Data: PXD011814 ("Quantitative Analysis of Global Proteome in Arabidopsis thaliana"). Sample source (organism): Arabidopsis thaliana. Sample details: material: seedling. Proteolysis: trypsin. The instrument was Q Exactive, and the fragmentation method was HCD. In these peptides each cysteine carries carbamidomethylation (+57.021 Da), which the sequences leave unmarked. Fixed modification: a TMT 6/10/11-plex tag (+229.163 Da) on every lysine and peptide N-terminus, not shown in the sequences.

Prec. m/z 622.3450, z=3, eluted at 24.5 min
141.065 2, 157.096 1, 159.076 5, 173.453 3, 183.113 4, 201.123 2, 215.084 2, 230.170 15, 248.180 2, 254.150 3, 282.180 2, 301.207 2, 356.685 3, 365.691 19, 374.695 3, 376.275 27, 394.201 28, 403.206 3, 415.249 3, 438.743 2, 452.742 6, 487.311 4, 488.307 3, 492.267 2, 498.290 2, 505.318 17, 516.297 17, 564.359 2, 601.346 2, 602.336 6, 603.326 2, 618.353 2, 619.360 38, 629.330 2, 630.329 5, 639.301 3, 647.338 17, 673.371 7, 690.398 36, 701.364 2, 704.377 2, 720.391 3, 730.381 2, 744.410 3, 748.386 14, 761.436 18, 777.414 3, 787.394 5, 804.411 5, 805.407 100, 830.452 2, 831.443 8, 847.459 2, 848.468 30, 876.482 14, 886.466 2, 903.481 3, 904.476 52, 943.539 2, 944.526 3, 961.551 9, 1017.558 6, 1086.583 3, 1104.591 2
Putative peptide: AGGTMTGVLSAANEK (very strong)
PTMs: only the fixed ones | Molecular formula: C73[13C]8H139N19[15N]2O26S | Error: +0.1 ppm | Cleavages seen: 13 of 14
Fragment assignments:
- 141.065: int GT-H2O
- 157.096: int GV
- 159.076: int GT
- 183.113: int LS-H2O
- 201.123: int LS
- 230.170: intact tag
- 301.207: b(1)+
- 376.275: y(1)+
- 415.249: b(3)+
- 487.311: y(2)-H2O+
- 498.290: b(4)-H2O+
- 505.318: y(2)+
- 516.297: b(4)+
- 601.346: y(3)-H2O+
- 602.336: y(3)-NH3+
- 619.360: y(3)+
- 629.330: b(5)-H2O+
- 647.338: b(5)+
- 673.371: y(4)-NH3+
- 690.398: y(4)+
- 720.391: a(6)+
- 730.381: b(6)-H2O+
- 744.410: y(5)-NH3+
- 748.386: b(6)+
- 761.436: y(5)+
- 777.414: a(7)+
- 787.394: b(7)-H2O+
- 805.407: b(7)+
- 830.452: y(6)-H2O+
- 831.443: y(6)-NH3+
- 848.468: y(6)+
- 876.482: a(8)+
- 886.466: b(8)-H2O+
- 904.476: b(8)+
- 943.539: y(7)-H2O+
- 944.526: y(7)-NH3+
- 961.551: y(7)+
- 1017.558: b(9)+
- 1086.583: b(10)-H2O+
- 1104.591: b(10)+